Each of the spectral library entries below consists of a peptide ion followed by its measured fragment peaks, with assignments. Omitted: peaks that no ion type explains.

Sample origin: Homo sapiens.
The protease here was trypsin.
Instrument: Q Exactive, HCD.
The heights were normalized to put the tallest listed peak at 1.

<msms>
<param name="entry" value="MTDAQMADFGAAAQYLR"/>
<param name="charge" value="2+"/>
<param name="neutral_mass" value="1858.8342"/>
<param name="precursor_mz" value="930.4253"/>
<moz>101.071 104.053 175.119 187.071 200.103 205.100 233.096 288.119 315.130 330.111 348.122 416.177 419.159 451.266 547.217 579.324 650.361 721.398 792.435 849.457 996.525 1111.551 1182.589 1313.630 1424.663 1441.688</moz>
<int>0.09 0.18 0.22 0.09 0.13 0.11 0.13 0.11 0.15 0.13 0.32 0.10 0.21 0.13 0.20 0.12 0.21 0.26 0.17 0.65 0.72 0.70 1.00 0.75 0.10 0.18</int>
<label>"immonium Q" "immonium M" "y1" "internal DA" "internal AQ" "a2" "b2" "internal TDA" "internal DAQ" "b3-H2O" "b3" "internal TDAQ" "b4" "y3" "b5" "y4" "y5" "y6" "y7" "y8" "y9" "y10" "y11" "y12" "y13-NH3" "y13"</label>
</msms>
How sure: 0.99

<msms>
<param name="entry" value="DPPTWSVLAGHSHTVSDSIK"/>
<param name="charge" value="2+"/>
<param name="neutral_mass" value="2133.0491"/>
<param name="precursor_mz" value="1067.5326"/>
<moz>185.092 213.087 292.129 310.139 347.229 393.176 411.187 549.287 569.270 579.254 597.264 648.355 684.297 749.402 765.355 783.365 836.906 837.407 886.462 896.449 961.491 967.486 973.494 1001.010 1010.016 1059.023 1110.551 1167.573 1238.610 1351.695 1450.761 1537.794 1723.873</moz>
<int>0.17 0.14 0.07 0.06 0.16 0.09 0.10 0.18 0.08 0.07 0.08 0.08 0.10 0.09 0.08 0.10 0.06 0.08 0.10 0.14 0.15 0.11 0.19 0.17 1.00 0.08 0.13 0.35 0.34 0.28 0.09 0.22 0.07</int>
<label>"a2" "b2" "b3-H2O" "b3" "y3" "b4-H2O" "b4" "y5" "a5" "b5-H2O" "b5" "y6" "b6" "y7" "b7-H2O" "b7" "b16^2" "b16^2 M+1" "y8" "b8" "y18^2" "b9" "y9" "y19-H2O^2" "y19^2" "p-NH3^2" "y10" "y11" "y12" "y13" "y14" "y15" "y16"</label>
</msms>
How sure: 0.99

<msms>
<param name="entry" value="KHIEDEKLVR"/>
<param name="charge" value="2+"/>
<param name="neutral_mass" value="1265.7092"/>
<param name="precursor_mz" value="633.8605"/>
<moz>110.071 112.087 175.118 223.155 251.150 266.160 379.246 515.367 569.812 624.856 625.351 644.401 759.433 870.467 888.476 1001.560 1138.618</moz>
<int>0.31 0.03 0.27 0.13 0.13 0.15 0.04 0.03 1.00 0.03 0.05 0.10 0.13 0.03 0.54 0.83 0.14</int>
<label>"immonium H" "immonium R-NH3" "y1" "internal HI-CO" "internal HI" "b2" "b3" "y4" "y9^2" "p-H2O^2" "p-NH3^2" "y5" "y6" "y7-H2O" "y7" "y8" "y9"</label>
</msms>
How sure: 0.99